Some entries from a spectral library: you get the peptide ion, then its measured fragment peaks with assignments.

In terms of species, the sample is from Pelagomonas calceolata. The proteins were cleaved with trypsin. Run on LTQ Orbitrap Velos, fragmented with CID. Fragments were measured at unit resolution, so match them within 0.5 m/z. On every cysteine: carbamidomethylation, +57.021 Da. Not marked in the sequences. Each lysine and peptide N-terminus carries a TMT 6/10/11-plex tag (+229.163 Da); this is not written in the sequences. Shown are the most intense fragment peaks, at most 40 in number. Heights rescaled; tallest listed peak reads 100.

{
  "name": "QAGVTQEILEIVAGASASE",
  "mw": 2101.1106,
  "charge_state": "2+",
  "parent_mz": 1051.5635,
  "mz": [521.22, 529.00, 585.43, 592.27, 593.25, 650.08, 691.39, 692.57, 706.60, 756.21, 782.76, 791.73, 804.44, 819.55, 820.27, 855.78, 890.14, 890.92, 899.37, 925.88, 933.56, 934.61, 943.61, 978.39, 1056.73, 1169.79, 1170.80, 1298.76, 1299.85, 1411.94, 1412.96, 1510.95, 1511.94, 1513.03, 1582.05, 1583.03, 1584.28, 1640.20, 1710.16, 1711.12],
  "abundance": [7, 6, 10, 16, 3, 19, 10, 3, 30, 55, 5, 43, 5, 4, 77, 100, 10, 3, 14, 28, 3, 5, 3, 15, 4, 9, 3, 11, 4, 21, 11, 36, 24, 4, 20, 13, 3, 4, 4, 4],
  "ann": ["y(6)", "", "b(4)", "y(7)", "y(7) isotope", "", "y(8)", "y(8) isotope", "", "", "", "", "y(9)", "", "", "", "", "", "", "", "y(10)", "", "b(7)", "", "b(8)", "b(9)", "b(9) isotope", "b(10)", "b(10) isotope", "b(11)", "b(11) isotope", "b(12)", "b(12) isotope", "", "b(13)", "b(13) isotope", "", "", "b(15)", "b(15) isotope"]
}
Posterior probability: 0.99

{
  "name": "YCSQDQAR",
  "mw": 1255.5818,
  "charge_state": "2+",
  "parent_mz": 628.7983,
  "mz": [230.07, 356.15, 357.12, 365.37, 374.16, 375.16, 393.18, 489.07, 542.80, 553.27, 554.44, 564.92, 565.87, 576.11, 578.90, 580.20, 583.24, 591.82, 592.94, 593.89, 596.94, 599.10, 600.06, 640.39, 704.35, 768.38, 769.52, 864.43, 865.45, 883.41, 884.44, 885.43, 1011.50, 1027.50, 1082.57, 1098.57, 1099.52, 1100.51, 1101.59, 1102.53],
  "abundance": [19, 15, 13, 8, 87, 14, 26, 9, 10, 22, 14, 9, 12, 9, 20, 11, 34, 16, 25, 9, 16, 13, 16, 9, 11, 17, 11, 26, 14, 100, 52, 15, 13, 10, 17, 22, 31, 29, 18, 14],
  "ann": ["", "y(3)-H2O", "", "a(1)", "y(3)", "y(3) isotope", "b(1)", "y(4)", "", "b(2)", "", "", "", "", "", "", "", "", "", "", "", "", "", "b(3)", "y(6)", "b(4)", "b(4) isotope", "y(7)", "", "b(5)", "b(5) isotope", "", "b(6)", "", "b(7)", "", "", "", "", ""]
}
Posterior probability: 0.99